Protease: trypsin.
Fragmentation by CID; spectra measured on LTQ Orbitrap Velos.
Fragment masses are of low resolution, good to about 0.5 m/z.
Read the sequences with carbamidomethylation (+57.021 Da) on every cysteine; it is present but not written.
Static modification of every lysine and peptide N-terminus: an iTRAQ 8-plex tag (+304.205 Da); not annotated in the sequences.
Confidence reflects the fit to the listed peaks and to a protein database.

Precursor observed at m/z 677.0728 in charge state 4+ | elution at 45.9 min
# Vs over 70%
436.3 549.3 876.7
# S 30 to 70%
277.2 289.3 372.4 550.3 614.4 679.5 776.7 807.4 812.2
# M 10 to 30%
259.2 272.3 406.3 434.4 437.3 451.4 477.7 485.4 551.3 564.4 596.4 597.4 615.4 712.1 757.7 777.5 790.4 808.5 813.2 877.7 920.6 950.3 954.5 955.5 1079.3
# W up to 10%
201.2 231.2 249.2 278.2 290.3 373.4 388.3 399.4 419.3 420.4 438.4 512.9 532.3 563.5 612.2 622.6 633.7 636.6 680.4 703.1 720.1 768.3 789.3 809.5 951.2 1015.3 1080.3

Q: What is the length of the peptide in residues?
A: Residues: 20.

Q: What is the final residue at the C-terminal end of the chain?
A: R (arginine).

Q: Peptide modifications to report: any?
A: Yep: oxidation on M2 and oxidation on M18.

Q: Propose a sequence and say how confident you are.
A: EM[Oxidation]DTARTPLSEAEFEEIM[Oxidation]NR
ID confidence: very high

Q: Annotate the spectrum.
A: y2 289.3, a1 406.3, b1 434.4, y3 436.3, y3 M+1 437.3, b6^2+ 512.9, y4-17 532.3, y4 549.3, y4 M+1 550.3, b7^2+ 563.5, b10^2+ 712.1, b11^2+ 776.7, y6-17 790.4, y6 807.4, y6 M+1 808.5, b12^2+ 812.2, b13^2+ 876.7, b14^2+ 950.3, y7 954.5, y7 M+1 955.5, b16^2+ 1079.3

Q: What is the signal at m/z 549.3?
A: You are looking at y4 at m/z 549.3, which corresponds to the last 4 residues (IMNR), charge 1+.